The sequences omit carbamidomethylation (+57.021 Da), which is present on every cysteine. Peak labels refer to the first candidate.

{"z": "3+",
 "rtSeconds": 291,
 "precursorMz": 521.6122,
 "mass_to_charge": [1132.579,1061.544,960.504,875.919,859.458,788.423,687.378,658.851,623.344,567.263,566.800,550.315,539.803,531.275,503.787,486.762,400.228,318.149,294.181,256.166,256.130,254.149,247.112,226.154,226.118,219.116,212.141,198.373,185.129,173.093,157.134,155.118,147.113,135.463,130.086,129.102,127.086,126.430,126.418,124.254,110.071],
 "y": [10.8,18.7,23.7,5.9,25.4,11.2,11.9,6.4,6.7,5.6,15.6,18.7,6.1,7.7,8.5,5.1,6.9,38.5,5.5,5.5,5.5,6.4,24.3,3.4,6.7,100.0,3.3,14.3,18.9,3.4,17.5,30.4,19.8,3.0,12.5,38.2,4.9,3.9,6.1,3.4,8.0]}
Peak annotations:
y1 147.113
y5 550.315
y6 687.378
y7 788.423
y8 859.458
y9 960.504
y10 1061.544
y10 2+ 531.275
y11 1132.579
y11 2+ 566.800
y12 2+ 623.344
y13 2+ 658.851
b2 247.112
b3 318.149
y1-H2O 129.102
y1-NH3 130.086
b3-CH4SO 254.149
a2 219.116
int. AL-CO 157.134
int. AT 173.093
int. AL 185.129
int. ALA 256.166
imm H 110.071
Possible peptides:
* M(ox)VALATTATHSSTKK (prob. 0.99)
Mods: oxidation on M1
Chemical formula: C65H115N19O23S
Monoisotopic mass: 1561.8134 Da
Matched intensity: 78%
Bonds covered: 10 of 14
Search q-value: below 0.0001
Taxon: Sordaria macrospora
Observed mass: 1561.815 Da

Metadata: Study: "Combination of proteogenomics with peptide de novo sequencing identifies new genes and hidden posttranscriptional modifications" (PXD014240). Sampled organism(s): Sordaria macrospora. Sample conditions: strain: R19027 (wild type); genotype: wild type; genome: PRJNA391581; material: mycelium; time: 7 days; medium: BMM liquid medium; method: trypsin digestion, pH 8. The peptides come from proteins digested with trypsin.